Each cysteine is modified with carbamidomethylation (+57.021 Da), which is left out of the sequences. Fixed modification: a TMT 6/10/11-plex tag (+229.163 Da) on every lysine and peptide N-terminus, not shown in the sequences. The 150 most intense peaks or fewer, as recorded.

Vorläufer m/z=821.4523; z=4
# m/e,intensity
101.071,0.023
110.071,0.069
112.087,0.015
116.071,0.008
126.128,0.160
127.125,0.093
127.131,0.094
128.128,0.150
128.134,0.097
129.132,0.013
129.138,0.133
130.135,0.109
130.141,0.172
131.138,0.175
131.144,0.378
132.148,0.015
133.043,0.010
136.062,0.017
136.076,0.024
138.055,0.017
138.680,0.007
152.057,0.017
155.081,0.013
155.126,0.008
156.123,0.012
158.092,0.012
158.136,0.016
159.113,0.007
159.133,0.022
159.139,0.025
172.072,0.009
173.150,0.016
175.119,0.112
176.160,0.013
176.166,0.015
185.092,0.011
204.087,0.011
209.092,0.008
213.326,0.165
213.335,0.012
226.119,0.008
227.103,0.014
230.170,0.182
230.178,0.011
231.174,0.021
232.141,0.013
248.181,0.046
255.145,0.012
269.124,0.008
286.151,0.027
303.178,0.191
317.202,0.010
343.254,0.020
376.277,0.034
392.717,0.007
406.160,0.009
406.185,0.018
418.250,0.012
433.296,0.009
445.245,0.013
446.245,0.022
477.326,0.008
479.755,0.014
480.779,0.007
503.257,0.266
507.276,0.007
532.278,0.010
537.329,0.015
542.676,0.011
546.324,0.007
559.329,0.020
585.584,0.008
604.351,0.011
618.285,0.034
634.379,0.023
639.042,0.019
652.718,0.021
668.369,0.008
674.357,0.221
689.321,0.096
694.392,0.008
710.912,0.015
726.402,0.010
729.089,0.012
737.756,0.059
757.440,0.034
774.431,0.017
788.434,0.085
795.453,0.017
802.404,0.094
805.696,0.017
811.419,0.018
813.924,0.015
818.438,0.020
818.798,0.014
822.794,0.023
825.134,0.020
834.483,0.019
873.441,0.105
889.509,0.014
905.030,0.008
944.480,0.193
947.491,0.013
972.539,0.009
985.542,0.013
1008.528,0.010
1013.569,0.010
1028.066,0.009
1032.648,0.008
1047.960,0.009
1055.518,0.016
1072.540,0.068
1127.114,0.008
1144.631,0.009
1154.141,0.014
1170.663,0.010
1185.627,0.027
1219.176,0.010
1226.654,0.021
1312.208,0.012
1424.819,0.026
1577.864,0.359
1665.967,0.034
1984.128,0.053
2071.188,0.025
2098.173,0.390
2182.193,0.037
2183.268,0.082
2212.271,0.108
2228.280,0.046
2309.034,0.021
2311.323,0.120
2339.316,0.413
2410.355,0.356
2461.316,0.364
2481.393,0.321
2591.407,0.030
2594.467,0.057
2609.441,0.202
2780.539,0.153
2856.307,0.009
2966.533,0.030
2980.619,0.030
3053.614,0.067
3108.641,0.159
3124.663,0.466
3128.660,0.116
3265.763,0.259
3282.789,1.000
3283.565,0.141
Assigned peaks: 101.071 = imm Q, 110.071 = imm H, 112.087 = imm R-NH3, 126.128 = tag reporter, 127.125 = tag reporter, 127.131 = tag reporter, 128.128 = tag reporter, 128.134 = tag reporter, 129.132 = tag reporter, 129.138 = tag reporter, 130.135 = tag reporter, 130.141 = tag reporter, 131.138 = tag reporter, 131.144 = tag reporter, 132.148 = tag reporter isotope, 133.043 = imm C(cam), 158.092 = y1-NH3+, 175.119 = y1+, 230.170 = cleaved tag, 231.174 = cleaved tag isotope, 286.151 = y2-NH3+, 303.178 = y2+, 317.202 = b1+, 418.250 = a2+, 446.245 = b2+, 503.257 = y4+, 559.329 = b3+, 618.285 = y5+, 634.379 = b7++, 674.357 = b4+, 689.321 = y6+, 737.756 = b13+++, 802.404 = y7+, 811.419 = b5+, 873.441 = y8+, 944.480 = y9+, 1008.528 = y16++, 1055.518 = y10-NH3+, 1072.540 = y10+, 1185.627 = y11+, 1984.128 = b11+, 2098.173 = b12+, 2311.323 = a14+, 2339.316 = b14+, 2410.355 = b15+, 2481.393 = b16+, 2591.407 = y19-H2O+, 2594.467 = b17+, 2609.441 = y19+, 2780.539 = b19+, 2980.619 = b21+, 3282.789 = precursor+
Putative peptide: SEIDHVKKQCANLQAAIADAEQR (99%)
Modifications: only the fixed ones
Molecular formula: C131[13C]12H239N38[15N]3O44S
Mass error: +1.3 ppm
Intensity explained: 64%
Bond coverage: 17 of 22
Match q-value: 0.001
Measured neutral mass: 3281.780 Da
Order not shown by the fragments: V6-K7, K8-A11, A20-E21

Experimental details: Sample source (organism): Homo sapiens. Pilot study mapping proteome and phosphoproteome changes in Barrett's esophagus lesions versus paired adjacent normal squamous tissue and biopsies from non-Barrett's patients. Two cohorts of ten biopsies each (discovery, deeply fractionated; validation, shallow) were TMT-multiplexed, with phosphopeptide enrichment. Experimental condition: material: esophageal biopsy; multiplexed: Barrett's esophagus, paired adjacent normal and non-Barrett's control biopsies. The proteins were cleaved with trypsin. Acquisition was done on Q Exactive HF-X. Fragments with a clear isotope pattern were recalculated as singly charged ions.